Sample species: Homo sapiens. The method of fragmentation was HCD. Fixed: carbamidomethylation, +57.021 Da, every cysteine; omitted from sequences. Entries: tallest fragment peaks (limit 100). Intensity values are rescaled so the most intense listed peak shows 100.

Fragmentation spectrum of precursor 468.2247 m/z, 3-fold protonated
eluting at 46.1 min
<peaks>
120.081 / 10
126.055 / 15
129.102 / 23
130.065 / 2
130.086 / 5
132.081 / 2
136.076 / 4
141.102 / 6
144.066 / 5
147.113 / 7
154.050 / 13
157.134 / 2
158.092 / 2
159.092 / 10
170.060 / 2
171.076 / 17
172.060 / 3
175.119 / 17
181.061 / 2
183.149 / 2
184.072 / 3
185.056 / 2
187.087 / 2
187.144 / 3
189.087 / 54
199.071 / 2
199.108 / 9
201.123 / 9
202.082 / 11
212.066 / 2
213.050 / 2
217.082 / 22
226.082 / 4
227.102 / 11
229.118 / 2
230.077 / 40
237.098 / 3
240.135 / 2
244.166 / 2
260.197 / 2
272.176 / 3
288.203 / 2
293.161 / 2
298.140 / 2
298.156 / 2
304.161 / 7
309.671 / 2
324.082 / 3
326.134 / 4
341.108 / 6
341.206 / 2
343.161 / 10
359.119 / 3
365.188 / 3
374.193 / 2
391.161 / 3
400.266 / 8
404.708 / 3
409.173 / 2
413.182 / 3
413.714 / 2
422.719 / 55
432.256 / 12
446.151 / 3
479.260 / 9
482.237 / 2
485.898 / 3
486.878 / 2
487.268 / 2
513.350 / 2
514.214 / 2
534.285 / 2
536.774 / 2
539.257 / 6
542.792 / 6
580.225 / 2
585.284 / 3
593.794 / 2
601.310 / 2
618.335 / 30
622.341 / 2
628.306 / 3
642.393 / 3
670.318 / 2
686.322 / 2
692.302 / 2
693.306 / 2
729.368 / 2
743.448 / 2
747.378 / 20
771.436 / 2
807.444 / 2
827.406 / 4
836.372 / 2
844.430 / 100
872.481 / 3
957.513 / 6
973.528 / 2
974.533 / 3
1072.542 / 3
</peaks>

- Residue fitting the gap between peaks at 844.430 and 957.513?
  The spacing comes out at 113.083. That corresponds to leucine or isoleucine (L/I), residue mass 113.084.

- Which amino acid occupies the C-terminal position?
  Arginine, symbol R.

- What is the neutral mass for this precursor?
  1401.652 Da. Working: subtract the proton mass 1.00728 from the m/z, then multiply by 3.

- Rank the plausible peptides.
  SENDLPEWKER
Assignment confidence: 99%

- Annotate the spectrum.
  175.119 -> y(1), 304.161 -> y(2), 432.256 -> y(3), 618.335 -> y(4), 309.671 -> y(4)²⁺, 747.378 -> y(5), 374.193 -> y(5)²⁺, 844.430 -> y(6), 422.719 -> y(6)²⁺, 957.513 -> y(7), 479.260 -> y(7)²⁺, 1072.542 -> y(8), 536.774 -> y(8)²⁺, 593.794 -> y(9)²⁺, 217.082 -> b(2), 446.151 -> b(4), 158.092 -> y(1)-NH3, 601.310 -> y(4)-NH3, 729.368 -> y(5)-H2O, 365.188 -> y(5)-H2O²⁺, 827.406 -> y(6)-NH3, 413.714 -> y(6)-H2O²⁺, 585.284 -> y(9)-NH3²⁺, 199.071 -> b(2)-H2O, 189.087 -> a(2), 199.108 -> internal-PE-CO, 201.123 -> internal-DL-CO, 202.082 -> internal-ND-CO, 227.102 -> internal-PE, 229.118 -> internal-DL, 230.077 -> internal-ND, 341.108 -> internal-END-H2O, 343.161 -> internal-NDL, 359.119 -> internal-END, 413.182 -> internal-PEW, 670.318 -> internal-PEWKE, 159.092 -> immonium W

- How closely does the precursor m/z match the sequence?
  Calculated m/z 468.2248 implies an error of -0.1 ppm.

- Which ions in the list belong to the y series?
  y1, y2, y3, y4, y5, y6, y7, y8 and y9.

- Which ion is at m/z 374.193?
  For m/z 374.193, the assignment is y(5)²⁺: the last 5 residues (EWKER), charge 2+.